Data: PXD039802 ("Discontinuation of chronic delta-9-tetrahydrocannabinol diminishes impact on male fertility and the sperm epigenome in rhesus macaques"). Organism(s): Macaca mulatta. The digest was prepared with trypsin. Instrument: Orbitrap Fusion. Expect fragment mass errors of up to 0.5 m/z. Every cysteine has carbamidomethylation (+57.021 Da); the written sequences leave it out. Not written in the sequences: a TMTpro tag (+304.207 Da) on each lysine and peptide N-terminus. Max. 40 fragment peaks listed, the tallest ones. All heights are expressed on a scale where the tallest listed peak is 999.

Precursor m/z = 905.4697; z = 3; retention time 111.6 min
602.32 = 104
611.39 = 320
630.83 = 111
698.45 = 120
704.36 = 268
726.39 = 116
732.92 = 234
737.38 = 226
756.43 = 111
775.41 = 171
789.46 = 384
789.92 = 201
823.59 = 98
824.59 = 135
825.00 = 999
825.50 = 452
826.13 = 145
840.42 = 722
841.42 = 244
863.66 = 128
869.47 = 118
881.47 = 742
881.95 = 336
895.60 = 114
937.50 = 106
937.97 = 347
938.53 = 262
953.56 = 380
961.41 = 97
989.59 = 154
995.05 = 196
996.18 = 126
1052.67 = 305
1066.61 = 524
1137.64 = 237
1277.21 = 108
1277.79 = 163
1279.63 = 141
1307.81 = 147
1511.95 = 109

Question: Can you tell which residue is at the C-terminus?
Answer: The residue is lysine (K).

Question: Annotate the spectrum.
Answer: y2+ +CK 611.39, y3+ +D 726.39, y4+ +N 840.42, y5+ +L 953.56, y6+ +L 1066.61, y7+ +A 1137.64, y9+ +GL 1307.81, y11+ +GF 1511.95, y11++ 756.43, y15++ 989.59, y16+++ +D 698.45, b3+ +WMD 737.38, b5+ +LS 937.50, b7++ +EH 602.32, b8++ +G 630.83, b9++ +F 704.36, b10++ +G 732.92, b11++ +L 789.46, b13++ +AL 881.47, b14++ +L 937.97, b15++ +N 995.05, b16++ +D 1052.67, y12++ or b12++ 825.00, y4+ isotope 841.42

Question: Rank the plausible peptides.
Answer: WMDLSEHGFGLALLNDCK
Confidence: confident